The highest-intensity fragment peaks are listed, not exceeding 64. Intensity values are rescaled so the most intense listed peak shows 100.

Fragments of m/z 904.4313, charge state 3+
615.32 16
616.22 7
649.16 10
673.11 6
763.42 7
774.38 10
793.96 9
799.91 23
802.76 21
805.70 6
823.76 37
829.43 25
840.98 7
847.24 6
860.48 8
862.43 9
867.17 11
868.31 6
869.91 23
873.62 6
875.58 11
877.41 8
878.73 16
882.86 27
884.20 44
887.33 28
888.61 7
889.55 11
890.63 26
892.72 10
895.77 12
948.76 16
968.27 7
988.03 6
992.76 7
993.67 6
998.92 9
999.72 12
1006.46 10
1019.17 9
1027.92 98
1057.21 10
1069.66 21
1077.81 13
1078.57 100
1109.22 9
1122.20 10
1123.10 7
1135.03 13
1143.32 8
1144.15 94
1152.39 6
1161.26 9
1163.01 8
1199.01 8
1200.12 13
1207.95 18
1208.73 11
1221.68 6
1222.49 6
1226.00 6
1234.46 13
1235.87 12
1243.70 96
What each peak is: 888.61 [y7] | 615.32 [y10^2+] | 673.11 [y11^2+] | 802.76 [y13^2+] | 884.20 [y14^2+] | 948.76 [y15^2+] | 998.92 [y16^2+] | 1027.92 [y17^2+] | 1207.95 [y20^2+]
Proposed sequence: ILAQMTGTEYMQDPDEEALR(+0.98)RSR [low]; or ILAQMTGTEYMQDPDEEALRR(+0.98)SR [very low]
Too few site-determining ions to place the modification firmly.
Neutral mass: 2710.272 Da

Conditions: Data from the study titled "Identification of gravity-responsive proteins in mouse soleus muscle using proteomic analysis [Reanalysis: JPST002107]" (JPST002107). Sample source (organism): Mus musculus. The sample: strain: C57BL/6J; material: soleus muscle; treatment: hypergravity. Protein cleavage by trypsin. MS used: LTQ Orbitrap Elite. The fragment scans are low resolution (about ±0.5 m/z).